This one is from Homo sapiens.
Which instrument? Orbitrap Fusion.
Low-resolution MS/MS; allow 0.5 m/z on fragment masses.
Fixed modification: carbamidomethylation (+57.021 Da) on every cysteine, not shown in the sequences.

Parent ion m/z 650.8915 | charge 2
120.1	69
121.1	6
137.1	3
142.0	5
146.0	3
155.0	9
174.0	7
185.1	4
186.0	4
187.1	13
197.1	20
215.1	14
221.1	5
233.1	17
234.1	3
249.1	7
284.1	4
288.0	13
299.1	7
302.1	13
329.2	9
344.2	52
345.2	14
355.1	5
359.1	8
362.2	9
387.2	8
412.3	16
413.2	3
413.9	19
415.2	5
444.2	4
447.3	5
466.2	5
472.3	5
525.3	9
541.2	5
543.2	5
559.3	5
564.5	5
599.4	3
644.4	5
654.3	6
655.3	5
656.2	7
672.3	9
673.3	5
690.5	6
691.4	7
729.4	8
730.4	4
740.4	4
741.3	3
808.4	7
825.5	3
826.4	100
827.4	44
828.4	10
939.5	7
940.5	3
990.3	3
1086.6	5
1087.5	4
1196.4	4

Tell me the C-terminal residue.
Residue: lysine (K).

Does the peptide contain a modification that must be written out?
Yes, it is modified: a heavy SILAC label on K12.

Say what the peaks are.
826.4 y8; 120.1 F immonium; 344.2 b3-18; 827.4 y8+i; 197.1 b2-18; 413.9 y8^2; 412.3 y4; 215.1 b2; 187.1 a2; 672.3 y6; 155.0 y1; 525.3 y5; 362.2 b3; 729.4 y7; 939.5 y9; 808.4 y8-18; 654.3 y6-18; 1086.6 y10; 355.1 y3; 447.3 a4; 673.3 y6+i; 1087.5 y10+i; 730.4 y7+i; 940.5 y9+i; 137.1 y1-18; 413.2 y4+i

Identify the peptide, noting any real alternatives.
LTFIPGFIGSLK[Label:13C(6)15N(2)]
Match confidence: 0.99

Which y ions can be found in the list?
y1, y3, y4, y5, y6, y7, y8, y9 and y10.

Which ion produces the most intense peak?
mz=826.4; ion=y8; description=the last 8 residues (PGFIGSLK), charge 1+

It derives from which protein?
Erbin (ERBIN, Q96RT1), residues 219 to 230.

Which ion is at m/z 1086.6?
Assignment for m/z 1086.6: y10, i.e. the last 10 residues (FIPGFIGSLK), charge 1+.